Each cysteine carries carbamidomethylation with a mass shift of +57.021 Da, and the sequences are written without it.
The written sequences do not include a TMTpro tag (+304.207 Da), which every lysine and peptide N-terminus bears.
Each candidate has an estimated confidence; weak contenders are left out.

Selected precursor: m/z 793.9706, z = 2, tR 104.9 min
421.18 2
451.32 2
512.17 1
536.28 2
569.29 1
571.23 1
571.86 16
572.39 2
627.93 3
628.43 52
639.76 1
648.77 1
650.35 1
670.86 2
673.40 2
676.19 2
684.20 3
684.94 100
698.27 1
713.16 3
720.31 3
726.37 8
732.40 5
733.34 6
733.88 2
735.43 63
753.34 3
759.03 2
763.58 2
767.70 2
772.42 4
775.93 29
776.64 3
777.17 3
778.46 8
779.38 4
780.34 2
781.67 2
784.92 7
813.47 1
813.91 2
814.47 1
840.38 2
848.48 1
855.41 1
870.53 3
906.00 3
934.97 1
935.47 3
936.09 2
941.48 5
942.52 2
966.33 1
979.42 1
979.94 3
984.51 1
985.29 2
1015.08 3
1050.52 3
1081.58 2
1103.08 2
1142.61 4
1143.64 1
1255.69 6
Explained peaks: 732.40 [b5]; 1142.61 [b9]; 1255.69 [b10]; 784.92 [p-H2O^2]; 1143.64 [b9 13C]
Hits:
- ALDGAPLEALITV [90%]
Mods: only the fixed ones
Formula: C66[13C]7H124N14[15N]2O22
Precursor mass error: +0.9 ppm
Intensity explained: 6%
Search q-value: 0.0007
Protein: Adenine phosphoribosyltransferase (apt, A0A291Q492)
Protein's organism: Streptomyces formicae
Measured neutral mass: 1585.927 Da
Residues the ladder does not order: A1-A5, P6-A9, I11-V13

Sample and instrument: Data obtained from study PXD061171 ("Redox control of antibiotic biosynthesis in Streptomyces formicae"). The sample material stems from Streptomyces formicae. Conditions of this sample: material: whole-cell biomass; medium: SFM agar; time: 5 days growth. Digested with trypsin. Instrument: Orbitrap Eclipse; fragmentation: CID. Expect fragment mass errors of up to 0.5 m/z.